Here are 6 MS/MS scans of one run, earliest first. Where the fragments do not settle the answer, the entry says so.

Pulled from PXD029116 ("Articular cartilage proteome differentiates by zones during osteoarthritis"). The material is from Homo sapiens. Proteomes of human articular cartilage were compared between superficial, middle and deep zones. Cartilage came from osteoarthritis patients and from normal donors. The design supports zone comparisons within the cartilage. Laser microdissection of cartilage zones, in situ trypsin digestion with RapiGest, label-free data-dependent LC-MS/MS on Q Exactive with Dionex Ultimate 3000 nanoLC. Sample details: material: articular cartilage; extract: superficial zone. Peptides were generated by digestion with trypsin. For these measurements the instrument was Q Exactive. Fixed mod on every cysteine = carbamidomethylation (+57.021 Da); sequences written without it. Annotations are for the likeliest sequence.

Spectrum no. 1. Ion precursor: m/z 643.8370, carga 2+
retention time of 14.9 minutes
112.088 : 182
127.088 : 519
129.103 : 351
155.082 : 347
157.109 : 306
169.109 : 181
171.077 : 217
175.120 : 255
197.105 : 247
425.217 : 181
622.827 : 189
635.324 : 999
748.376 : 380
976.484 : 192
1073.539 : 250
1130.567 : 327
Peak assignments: {"imm(R-NH3)": 112.088, "internal GP-CO": 127.088, "internal GP": 155.082, "y1-H2O": 157.109, "internal P(ox)G": 171.077, "y1": 175.120, "b2-NH3": 197.105, "y4-NH3": 425.217, "parent-NH3^2+": 635.324, "b8": 748.376, "y10": 976.484, "y11": 1073.539, "y12": 1130.567}
Suggested sequence: RGPP(ox)GPP(ox)GPP(ox)GPR [0.30] / anything else [0.70]

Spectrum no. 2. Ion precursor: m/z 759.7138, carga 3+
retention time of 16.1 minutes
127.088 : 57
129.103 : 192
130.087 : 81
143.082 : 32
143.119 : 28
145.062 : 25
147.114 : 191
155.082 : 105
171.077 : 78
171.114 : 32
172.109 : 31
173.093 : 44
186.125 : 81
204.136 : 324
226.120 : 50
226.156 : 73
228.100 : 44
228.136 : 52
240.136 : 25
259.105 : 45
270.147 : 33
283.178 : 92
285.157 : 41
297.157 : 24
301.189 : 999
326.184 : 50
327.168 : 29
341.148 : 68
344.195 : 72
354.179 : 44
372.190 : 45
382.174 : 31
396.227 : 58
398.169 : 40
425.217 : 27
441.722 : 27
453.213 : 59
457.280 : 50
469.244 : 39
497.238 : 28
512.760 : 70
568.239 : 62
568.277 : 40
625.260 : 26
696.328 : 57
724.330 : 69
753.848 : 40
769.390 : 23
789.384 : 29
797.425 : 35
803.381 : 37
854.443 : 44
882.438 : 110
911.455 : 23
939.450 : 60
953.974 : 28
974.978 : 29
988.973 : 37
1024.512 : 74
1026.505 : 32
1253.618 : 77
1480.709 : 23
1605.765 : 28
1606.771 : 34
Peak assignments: {"internal GP-CO": 127.088, "y1-H2O": 129.103, "y1-NH3": 130.087, "internal P(ox)G-CO": 143.082, "internal GL-CO": 143.119, "internal GS": 145.062, "y1": 147.114, "internal GP": 155.082, "internal P(ox)G": 171.077, "internal GL": 171.114, "y2-H2O": 186.125, "y2": 204.136, "internal PGA": 226.120, "internal PK": 226.156, "internal P(ox)GG": 228.100, "b3": 228.136, "y3-H2O": 283.178, "b4": 285.157, "y3": 301.189, "internal PGAD": 341.148, "a5": 344.195, "b5-H2O": 354.179, "b5": 372.190, "internal P(ox)GGPG": 382.174, "internal P(ox)GPK": 396.227, "internal PGADG": 398.169, "internal P(ox)GGPGA": 453.213, "y5": 457.280, "internal PGADGV": 497.238, "y12^2+": 512.760, "y13-H2O^2+": 568.277, "b18^2+": 789.384, "y9": 797.425, "y10": 854.443, "y11": 911.455, "b11": 939.450, "b23^2+": 988.973, "y12": 1024.512, "b14": 1253.618, "b17": 1480.709}
Suggested sequence: GGLGSP(ox)GPKGDKGEP(ox)GGPGADGVPGK [0.55] / GGLGSPGP(ox)KGDKGEP(ox)GGPGADGVPGK [0.20] / anything else [0.25]
Too few site-determining ions to place the modification firmly.

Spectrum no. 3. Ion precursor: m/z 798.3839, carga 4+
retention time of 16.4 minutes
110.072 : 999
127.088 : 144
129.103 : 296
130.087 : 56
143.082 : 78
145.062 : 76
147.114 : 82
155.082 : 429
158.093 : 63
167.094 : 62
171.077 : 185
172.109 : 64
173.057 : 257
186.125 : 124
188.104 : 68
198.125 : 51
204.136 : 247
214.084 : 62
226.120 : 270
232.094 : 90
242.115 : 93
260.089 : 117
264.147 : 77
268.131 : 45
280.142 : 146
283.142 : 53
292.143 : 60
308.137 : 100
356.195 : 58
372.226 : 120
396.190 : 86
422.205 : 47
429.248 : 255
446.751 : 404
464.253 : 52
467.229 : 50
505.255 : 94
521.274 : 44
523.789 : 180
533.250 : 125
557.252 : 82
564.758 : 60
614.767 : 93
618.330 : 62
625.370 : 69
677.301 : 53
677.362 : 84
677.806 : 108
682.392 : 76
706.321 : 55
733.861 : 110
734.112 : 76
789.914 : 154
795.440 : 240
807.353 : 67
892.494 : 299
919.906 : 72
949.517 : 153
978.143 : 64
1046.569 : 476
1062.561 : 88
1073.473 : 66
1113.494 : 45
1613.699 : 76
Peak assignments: {"imm(H)": 110.072, "internal PG-CO": 127.088, "y1-H2O": 129.103, "y1-NH3": 130.087, "internal P(ox)G-CO": 143.082, "a2": 145.062, "y1": 147.114, "internal PG": 155.082, "internal P(ox)G": 171.077, "b2": 173.057, "y2-H2O": 186.125, "y2": 204.136, "internal GAP": 226.120, "a3": 232.094, "internal GSP": 242.115, "b3": 260.089, "internal GPP(ox)": 268.131, "internal GAPG": 283.142, "internal GHP": 292.143, "internal P(ox)GH": 308.137, "y4": 372.226, "internal P(ox)GAPG": 396.190, "internal PGPP(ox)G": 422.205, "y5": 429.248, "y10^2+": 446.751, "internal PP(ox)GPV": 464.253, "internal P(ox)GAPGA": 467.229, "internal PP(ox)GPVG": 521.274, "y12^2+": 523.789, "internal PGAP(ox)GH": 533.250, "b12^2+": 557.252, "y7": 625.370, "b15-H2O^2+": 677.301, "y8": 682.392, "y18^2+": 789.914, "y9": 795.440, "y10": 892.494, "y11": 949.517, "y12": 1046.569, "b12": 1113.494}
Suggested sequence: DGSPGGKGDRGENGSP(ox)GAPGAP(ox)GHPGPP(ox)GPVGPAGK [0.30] / DGSPGGKGDRGENGSP(ox)GAP(ox)GAPGHPGPP(ox)GPVGPAGK [0.05] / anything else [0.65]
Too few site-determining ions to place the modification firmly.

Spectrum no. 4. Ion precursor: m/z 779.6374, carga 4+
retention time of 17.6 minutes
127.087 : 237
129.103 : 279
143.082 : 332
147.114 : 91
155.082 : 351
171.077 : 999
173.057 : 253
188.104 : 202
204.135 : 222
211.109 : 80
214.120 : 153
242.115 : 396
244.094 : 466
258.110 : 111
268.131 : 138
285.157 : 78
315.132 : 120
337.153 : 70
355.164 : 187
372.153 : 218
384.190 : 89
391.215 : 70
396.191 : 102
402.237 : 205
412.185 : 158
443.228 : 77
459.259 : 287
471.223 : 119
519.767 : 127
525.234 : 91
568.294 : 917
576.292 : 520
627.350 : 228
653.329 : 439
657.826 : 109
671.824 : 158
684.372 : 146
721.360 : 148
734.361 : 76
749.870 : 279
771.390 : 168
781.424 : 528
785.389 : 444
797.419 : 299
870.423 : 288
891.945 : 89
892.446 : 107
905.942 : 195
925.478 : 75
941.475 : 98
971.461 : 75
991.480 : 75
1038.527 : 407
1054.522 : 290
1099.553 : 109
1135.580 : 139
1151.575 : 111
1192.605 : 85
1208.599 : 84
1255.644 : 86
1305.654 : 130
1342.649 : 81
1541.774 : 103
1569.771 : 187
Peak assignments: {"internal GP-CO": 127.087, "y1-H2O": 129.103, "internal AA": 143.082, "y1": 147.114, "internal GP": 155.082, "internal P(ox)G": 171.077, "b2": 173.057, "y2": 204.135, "internal PP(ox)": 211.109, "internal GAP(ox)": 242.115, "b3": 244.094, "internal P(ox)GS": 258.110, "internal P(ox)GP": 268.131, "internal GAVG": 285.157, "b4": 315.132, "internal P(ox)GAP(ox)": 355.164, "b5": 372.153, "y9^2+": 391.215, "y4": 402.237, "internal P(ox)GAP(ox)G": 412.185, "a6": 443.228, "y5": 459.259, "b6": 471.223, "y12^2+": 519.767, "internal P(ox)GPP(ox)GS": 525.234, "y13^2+": 568.294, "y7": 627.350, "y15^2+": 653.329, "b15^2+": 671.824, "y8": 684.372, "b16^2+": 721.360, "b17^2+": 749.870, "y9": 781.424, "b18^2+": 785.389, "b20^2+": 870.423, "b21^2+": 905.942, "y11": 925.478, "b34^3+": 971.461, "y12": 1038.527, "y13": 1135.580, "y14": 1192.605, "y15": 1305.654, "b15": 1342.649, "a18": 1541.774, "b18": 1569.771}
Suggested sequence: DGAAGVKGDRGETGAVGAP(ox)GAP(ox)GPP(ox)GSPGPAGPTGK [0.65] / anything else [0.35]

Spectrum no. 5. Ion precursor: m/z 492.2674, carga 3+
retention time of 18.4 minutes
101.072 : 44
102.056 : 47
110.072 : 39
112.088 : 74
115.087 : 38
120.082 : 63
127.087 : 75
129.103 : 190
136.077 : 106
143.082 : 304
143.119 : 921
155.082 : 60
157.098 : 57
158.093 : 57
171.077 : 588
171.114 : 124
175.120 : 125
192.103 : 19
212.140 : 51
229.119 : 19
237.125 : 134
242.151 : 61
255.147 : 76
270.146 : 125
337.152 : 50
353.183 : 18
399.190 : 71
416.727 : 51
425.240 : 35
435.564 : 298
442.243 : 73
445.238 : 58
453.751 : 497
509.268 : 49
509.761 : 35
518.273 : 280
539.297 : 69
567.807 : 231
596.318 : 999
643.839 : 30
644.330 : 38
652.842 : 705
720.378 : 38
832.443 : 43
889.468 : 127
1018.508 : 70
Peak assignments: {"imm(E)": 102.056, "imm(R-NH3)": 112.088, "internal GP-CO": 127.087, "internal GV-CO": 129.103, "internal P(ox)G-CO": 143.082, "a2": 143.119, "internal GP": 155.082, "internal GV": 157.098, "y1-NH3": 158.093, "internal P(ox)G": 171.077, "b2": 171.114, "y1": 175.120, "internal VE": 229.119, "y2-NH3": 255.147, "internal P(ox)GV": 270.146, "internal P(ox)GVE": 399.190, "y8-NH3^2+": 416.727, "y8^2+": 425.240, "y13^3+": 435.564, "y4": 442.243, "y9-NH3^2+": 445.238, "y9^2+": 453.751, "y10-H2O^2+": 509.268, "y10-NH3^2+": 509.761, "y10^2+": 518.273, "y5": 539.297, "y11^2+": 567.807, "y6": 596.318, "y13-H2O^2+": 643.839, "y13-NH3^2+": 644.330, "y13^2+": 652.842, "y8-NH3": 832.443, "y9-NH3": 889.468, "y10-NH3": 1018.508}
Suggested sequence: GLP(ox)GVEGPRGPP(ox)GPR [0.70] / anything else [0.30]

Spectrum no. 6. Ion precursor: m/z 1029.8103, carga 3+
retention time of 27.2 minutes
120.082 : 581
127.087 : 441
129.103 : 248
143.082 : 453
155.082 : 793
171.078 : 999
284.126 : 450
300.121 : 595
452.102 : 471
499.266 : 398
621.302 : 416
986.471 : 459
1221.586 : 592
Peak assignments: -
Suggested sequence: no peptide assigned